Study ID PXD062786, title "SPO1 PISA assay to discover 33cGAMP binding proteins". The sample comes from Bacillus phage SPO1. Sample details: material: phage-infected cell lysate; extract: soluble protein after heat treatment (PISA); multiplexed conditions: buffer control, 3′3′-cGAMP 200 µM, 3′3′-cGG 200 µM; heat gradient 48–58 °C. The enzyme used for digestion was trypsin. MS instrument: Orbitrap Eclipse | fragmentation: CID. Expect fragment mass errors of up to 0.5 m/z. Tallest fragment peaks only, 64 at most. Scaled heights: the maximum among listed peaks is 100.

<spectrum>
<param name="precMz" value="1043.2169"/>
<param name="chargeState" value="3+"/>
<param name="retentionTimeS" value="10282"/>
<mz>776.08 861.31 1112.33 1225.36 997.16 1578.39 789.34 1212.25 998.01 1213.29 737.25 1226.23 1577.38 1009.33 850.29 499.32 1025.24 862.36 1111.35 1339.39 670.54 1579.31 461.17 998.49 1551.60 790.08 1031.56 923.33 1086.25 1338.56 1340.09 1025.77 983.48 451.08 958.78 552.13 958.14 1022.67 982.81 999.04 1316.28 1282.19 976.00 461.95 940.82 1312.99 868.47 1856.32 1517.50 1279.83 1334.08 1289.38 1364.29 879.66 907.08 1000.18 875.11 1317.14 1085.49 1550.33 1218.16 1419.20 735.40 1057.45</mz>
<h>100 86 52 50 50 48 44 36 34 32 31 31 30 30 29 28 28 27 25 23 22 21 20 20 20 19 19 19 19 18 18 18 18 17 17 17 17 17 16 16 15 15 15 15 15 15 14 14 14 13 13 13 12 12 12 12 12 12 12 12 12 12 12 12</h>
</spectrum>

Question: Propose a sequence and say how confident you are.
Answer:
* [TMTpro]-GVPETSPITEDFPLGATNPYGQTK[TMTpro] (secure, 99%)

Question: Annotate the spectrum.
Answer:
- 776.08: y(12) 2+
- 997.16: y(6)
- 789.34: b(12) 2+
- 1212.25: y(8)
- 998.01: y(6) M+1
- 1213.29: y(8) M+1
- 737.25: y(4)
- 1577.38: b(12)
- 1009.33: b(17) 2+
- 499.32: y(6) 2+
- 1111.35: y(7)
- 1339.39: b(23) 2+
- 670.54: y(10) 2+
- 461.17: b(2)
- 923.33: b(15) 2+
- 451.08: y(1)
- 958.78: b(16) 2+
- 552.13: y(2)
- 1334.08: y(22) 2+
- 907.08: y(14) 2+
- 875.11: b(6)
- 1085.49: b(8)

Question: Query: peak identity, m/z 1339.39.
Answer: mz=1339.39; ion=b(23) 2+; description=the first 23 residues (GVPETSPITEDFPLGATNPYGQT), charge 2+

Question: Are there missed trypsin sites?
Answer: Missed cleavages: none.

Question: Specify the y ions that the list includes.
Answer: y1, y2, y4, y6, y7, y8, y10, y12, y14 and y22.